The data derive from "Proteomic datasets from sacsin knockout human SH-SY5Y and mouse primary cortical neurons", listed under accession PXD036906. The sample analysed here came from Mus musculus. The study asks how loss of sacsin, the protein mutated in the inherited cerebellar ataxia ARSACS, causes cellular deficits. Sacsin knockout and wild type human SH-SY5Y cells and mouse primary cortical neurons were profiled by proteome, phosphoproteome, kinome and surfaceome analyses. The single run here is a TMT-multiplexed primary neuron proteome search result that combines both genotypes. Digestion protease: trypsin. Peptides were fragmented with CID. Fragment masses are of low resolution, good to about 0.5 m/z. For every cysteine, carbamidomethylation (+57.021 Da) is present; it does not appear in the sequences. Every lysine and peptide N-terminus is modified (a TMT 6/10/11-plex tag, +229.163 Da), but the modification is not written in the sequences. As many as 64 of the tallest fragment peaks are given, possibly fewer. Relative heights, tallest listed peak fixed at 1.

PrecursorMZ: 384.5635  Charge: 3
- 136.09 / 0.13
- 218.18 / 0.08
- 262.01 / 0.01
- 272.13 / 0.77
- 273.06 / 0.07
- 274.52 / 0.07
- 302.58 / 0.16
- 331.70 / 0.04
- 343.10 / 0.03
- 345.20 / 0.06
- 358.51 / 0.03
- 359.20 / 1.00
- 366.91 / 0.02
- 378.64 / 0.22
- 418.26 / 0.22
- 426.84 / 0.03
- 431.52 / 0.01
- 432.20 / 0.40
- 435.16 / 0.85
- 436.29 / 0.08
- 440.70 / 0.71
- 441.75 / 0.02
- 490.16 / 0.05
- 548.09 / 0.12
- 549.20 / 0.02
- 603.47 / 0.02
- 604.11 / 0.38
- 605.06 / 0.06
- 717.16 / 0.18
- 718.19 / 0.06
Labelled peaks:
272.13 → y2 +PR
435.16 → y3 +Y
218.18 → y3(2+)
548.09 → y4 +L
274.52 → y4(2+)
331.70 → y5(2+) +N
343.10 → b1 +I
490.16 → b2 +F
604.11 → b3 +N
302.58 → b3(2+)
717.16 → b4 +L
359.20 → b4(2+)
440.70 → b5(2+) +Y
418.26 → y3-NH3
378.64 → p-H2O(3+)
136.09 → immonium Y
436.29 → y3 isotope
549.20 → y4 isotope
605.06 → b3 isotope
718.19 → b4 isotope
Match: IFNLYPR (99%)
Elemental formula: C53[13C]4H87N12[15N]O12
Calculated monoisotopic mass: 1150.6702 Da
Precursor error: -1.3 ppm
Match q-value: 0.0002
Order not shown by the fragments: P6-R7